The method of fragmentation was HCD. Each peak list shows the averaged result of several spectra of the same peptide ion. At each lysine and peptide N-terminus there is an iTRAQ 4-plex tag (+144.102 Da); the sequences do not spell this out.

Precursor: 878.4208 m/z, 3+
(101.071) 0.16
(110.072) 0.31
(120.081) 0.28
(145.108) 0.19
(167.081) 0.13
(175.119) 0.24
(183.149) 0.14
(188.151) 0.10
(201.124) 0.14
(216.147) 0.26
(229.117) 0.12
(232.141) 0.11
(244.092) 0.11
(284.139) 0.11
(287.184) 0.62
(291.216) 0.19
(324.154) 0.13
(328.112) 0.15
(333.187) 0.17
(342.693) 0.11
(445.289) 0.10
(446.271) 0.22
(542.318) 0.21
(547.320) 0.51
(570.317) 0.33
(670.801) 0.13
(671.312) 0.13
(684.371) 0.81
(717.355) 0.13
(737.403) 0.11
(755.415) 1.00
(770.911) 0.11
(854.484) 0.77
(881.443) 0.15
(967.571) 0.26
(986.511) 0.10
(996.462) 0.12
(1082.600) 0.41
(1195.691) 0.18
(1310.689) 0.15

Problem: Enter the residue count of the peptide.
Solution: 22 amino acid residues.

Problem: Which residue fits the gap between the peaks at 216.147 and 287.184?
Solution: That is a gap of 71.037, so it matches alanine (A) (residue mass 71.037).

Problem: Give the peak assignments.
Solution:
- 175.119: y1+ +R
- 232.141: y2+ +G
- 333.187: y3+ +T
- 446.271: y4+ +L
- 547.320: y5+ +T
- 342.693: y6++ +H
- 755.415: y7+ +A
- 854.484: y8+ +V
- 967.571: y9+ +I
- 1082.600: y10+ +D
- 1195.691: y11+ +L
- 216.147: b1+ +A
- 287.184: b2+ +A
- 570.317: b4+ +PW
- 737.403: y7-H2O+
- 881.443: b7-H3PO4+
- 996.462: b8-H3PO4+
- 188.151: a1+
- 542.318: a4+
- 201.124: int(DL-CO)
- 229.117: int(DL)
- 244.092: int(QD)
- 284.139: int(PW)
- 101.071: imm Q
- 110.072: imm H
- 145.108: tag ion

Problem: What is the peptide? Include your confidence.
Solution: AAPWNS(+79.97)QDTQDLDIVAHTLTGR
How sure: very likely, 95%

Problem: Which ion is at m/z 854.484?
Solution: The ion observed at m/z 854.484 is y8+. It represents the last 8 residues (VAHTLTGR), charge 1+.

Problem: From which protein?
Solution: Rho GTPase-activating protein 31 (Arhgap31, A6X8Z5), residues 1139 to 1160.